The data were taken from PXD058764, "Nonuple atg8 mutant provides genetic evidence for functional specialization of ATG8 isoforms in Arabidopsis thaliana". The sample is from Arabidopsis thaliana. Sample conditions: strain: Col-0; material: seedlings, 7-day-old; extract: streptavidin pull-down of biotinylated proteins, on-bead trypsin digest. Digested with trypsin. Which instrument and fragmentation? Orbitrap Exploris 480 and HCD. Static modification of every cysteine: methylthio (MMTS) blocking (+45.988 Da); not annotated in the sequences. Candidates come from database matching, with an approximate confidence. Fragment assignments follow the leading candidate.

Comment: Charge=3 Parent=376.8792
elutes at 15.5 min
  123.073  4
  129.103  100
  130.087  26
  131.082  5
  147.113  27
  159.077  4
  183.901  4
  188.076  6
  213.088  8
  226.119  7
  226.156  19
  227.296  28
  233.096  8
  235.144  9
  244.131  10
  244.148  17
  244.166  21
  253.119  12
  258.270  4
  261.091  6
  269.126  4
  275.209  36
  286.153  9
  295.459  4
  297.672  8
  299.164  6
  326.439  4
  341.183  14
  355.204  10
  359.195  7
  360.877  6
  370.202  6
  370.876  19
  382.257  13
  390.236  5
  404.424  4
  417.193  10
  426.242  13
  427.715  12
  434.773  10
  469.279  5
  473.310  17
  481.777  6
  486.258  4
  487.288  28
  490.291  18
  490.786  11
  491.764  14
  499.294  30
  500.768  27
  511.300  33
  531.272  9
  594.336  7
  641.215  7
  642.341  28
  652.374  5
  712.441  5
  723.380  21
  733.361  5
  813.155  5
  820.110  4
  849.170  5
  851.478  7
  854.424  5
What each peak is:
147.113 → y1
275.209 → y2
390.236 → y3
487.288 → y4
244.148 → y4(2+)
712.441 → y6
434.773 → y7(2+)
499.294 → y8(2+)
261.091 → b2
417.193 → b3
642.341 → b5
370.202 → b6(2+)
854.424 → b7
427.715 → b7(2+)
491.764 → b8(2+)
129.103 → y1-H2O
130.087 → y1-NH3
469.279 → y4-H2O
235.144 → y4-H2O(2+)
490.291 → y8-H2O(2+)
490.786 → y8-NH3(2+)
233.096 → a2
370.876 → precursor-H2O(3+)
213.088 → int PD
226.156 → int PK
244.131 → int DK
286.153 → int ER
341.183 → int KPD
382.257 → int RPK
511.300 → int ERPK
Assignment: MERPKPDKK - confident, 99%
Modified residues: none | Chemical formula: C48H85N15O14S | Theoretical neutral mass: 1127.6121 Da | Share of listed intensity explained: 65% | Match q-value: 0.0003